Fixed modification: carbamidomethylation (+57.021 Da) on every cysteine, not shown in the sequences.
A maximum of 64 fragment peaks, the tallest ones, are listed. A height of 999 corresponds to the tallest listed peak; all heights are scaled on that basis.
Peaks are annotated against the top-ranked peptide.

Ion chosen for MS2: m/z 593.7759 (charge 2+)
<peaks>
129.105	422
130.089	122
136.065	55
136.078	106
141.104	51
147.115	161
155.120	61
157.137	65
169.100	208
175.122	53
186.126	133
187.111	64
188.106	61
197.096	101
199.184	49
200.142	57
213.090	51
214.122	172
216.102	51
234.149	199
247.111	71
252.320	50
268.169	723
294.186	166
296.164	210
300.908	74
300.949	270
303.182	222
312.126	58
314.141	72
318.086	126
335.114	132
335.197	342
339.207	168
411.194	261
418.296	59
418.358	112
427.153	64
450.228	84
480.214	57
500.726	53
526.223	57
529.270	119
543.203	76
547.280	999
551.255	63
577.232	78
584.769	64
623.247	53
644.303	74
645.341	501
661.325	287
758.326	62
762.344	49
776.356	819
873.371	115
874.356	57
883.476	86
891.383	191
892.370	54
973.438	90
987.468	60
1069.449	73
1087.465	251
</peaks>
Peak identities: no ion series assigned
Candidate sequences: no reliable match

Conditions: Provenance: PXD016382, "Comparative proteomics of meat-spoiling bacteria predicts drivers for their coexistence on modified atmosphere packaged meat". Proteolytic enzyme: trypsin. Fragmentation: HCD; instrument: Q Exactive HF-X.